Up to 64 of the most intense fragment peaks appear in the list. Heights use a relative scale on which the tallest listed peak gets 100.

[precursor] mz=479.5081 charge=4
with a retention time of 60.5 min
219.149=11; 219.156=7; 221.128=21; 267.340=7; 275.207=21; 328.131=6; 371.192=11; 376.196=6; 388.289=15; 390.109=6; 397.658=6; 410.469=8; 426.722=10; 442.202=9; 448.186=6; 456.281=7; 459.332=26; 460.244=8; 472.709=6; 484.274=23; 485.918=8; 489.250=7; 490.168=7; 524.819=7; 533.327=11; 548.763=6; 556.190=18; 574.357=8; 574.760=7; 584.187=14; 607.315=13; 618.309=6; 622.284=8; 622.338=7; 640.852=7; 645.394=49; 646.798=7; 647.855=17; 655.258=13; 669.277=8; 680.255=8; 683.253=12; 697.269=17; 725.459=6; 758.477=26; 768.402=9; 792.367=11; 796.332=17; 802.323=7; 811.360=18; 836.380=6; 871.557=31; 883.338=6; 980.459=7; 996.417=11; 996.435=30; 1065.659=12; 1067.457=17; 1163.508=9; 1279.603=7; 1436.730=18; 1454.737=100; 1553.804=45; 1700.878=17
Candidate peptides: {"ITFVC[+57.0215]NDGHLIADAIKK": "99%"}
Molecular formula: C85H139N23O25S
Backbone bonds with an ion: 12 of 16
Source protein: Thioesterase (SAMN05444388_103175, A0A1M5KQW3)
Protein positions: 98-114
Observed mass: 1914.003 Da
Order not shown by the fragments: I1-T2, N6-D7, G8-H9
Ions assigned: 275.21 y2 | 371.19 int(IADA) | 388.29 y3 | 390.11 int(C[+57.0215]ND) | 459.33 y4 | 524.82 y10-NH3 2+ | 533.33 y10 2+ | 574.36 y5 | 645.39 y6 | 647.86 y12 2+ | 758.48 y7 | 768.40 y14-H2O 2+ | 871.56 y8 | 1065.66 y10 | 1436.73 y13-H2O | 1454.74 y13 | 1553.80 y14 | 1700.88 y15

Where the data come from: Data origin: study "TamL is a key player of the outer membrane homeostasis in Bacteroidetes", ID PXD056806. Taxon: Flavobacterium johnsoniae. Conditions of this sample: medium: CYE medium. The protease here was trypsin. Instrument | timsTOF Pro.